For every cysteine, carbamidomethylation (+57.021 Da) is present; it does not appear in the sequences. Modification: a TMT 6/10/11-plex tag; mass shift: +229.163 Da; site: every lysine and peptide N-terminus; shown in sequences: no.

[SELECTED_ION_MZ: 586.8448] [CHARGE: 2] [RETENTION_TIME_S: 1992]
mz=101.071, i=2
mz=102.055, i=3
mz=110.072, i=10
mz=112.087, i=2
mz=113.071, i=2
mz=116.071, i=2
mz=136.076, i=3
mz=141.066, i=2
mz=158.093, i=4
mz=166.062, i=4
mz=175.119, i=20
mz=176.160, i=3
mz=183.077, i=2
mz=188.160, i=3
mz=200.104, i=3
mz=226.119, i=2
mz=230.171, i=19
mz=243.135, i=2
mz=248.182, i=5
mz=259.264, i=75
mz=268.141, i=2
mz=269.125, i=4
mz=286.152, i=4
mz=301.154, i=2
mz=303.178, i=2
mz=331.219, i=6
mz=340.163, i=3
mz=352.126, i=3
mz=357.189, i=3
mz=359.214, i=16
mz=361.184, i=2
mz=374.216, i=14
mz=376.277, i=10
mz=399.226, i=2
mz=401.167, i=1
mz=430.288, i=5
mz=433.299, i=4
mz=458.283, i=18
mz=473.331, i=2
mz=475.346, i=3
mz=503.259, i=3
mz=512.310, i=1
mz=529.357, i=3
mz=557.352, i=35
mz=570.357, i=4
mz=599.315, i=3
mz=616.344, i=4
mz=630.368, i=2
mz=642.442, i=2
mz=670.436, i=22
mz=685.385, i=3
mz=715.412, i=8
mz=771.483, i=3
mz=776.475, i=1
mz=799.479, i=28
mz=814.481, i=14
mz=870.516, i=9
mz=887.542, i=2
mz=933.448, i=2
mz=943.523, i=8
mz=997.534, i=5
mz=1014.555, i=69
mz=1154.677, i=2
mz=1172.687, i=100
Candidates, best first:
1) EVVIEAQR (almost certain)
Calculated mass: 1171.6764 Da
Precursor mass error: -1.1 ppm
Bond coverage: 7 of 7
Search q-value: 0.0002
Protein: Formate-dependent phosphoribosylglycinamide formyltransferase (purT, P39771)
Organism: Bacillus subtilis
Neutral mass: 1171.675 Da
Peak assignments: prec+ 1172.687, b3+ 557.352, b5+ 799.479, b4+ 670.436, y1+ 175.119, whole tag 230.171, b2+ 458.283, b1+ 359.214, y7+ 814.481, y3+ 374.216, b6+ 870.516, y6+ 715.412, a1+ 331.219, a2+ 430.288, y5+ 616.344, y2-NH3+ 286.152, y1-NH3+ 158.093, y5-NH3+ 599.315, immonium E 102.055, a5+ 771.483, y4+ 503.259, y3-NH3+ 357.189, a3+ 529.357, immonium Q 101.071, a4+ 642.442, immonium R-NH3 112.087, y2+ 303.178

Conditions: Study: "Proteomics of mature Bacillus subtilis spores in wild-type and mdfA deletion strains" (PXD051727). The sample was sourced from Bacillus subtilis PY79. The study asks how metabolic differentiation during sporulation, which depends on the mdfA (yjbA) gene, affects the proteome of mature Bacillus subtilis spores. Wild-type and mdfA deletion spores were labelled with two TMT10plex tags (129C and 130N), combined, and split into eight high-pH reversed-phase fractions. Sample details: strain: PY79; material: mature spores; extract: high pH reversed-phase peptide fraction; fraction: 1. Cleaved with trypsin. MS used: Orbitrap Fusion.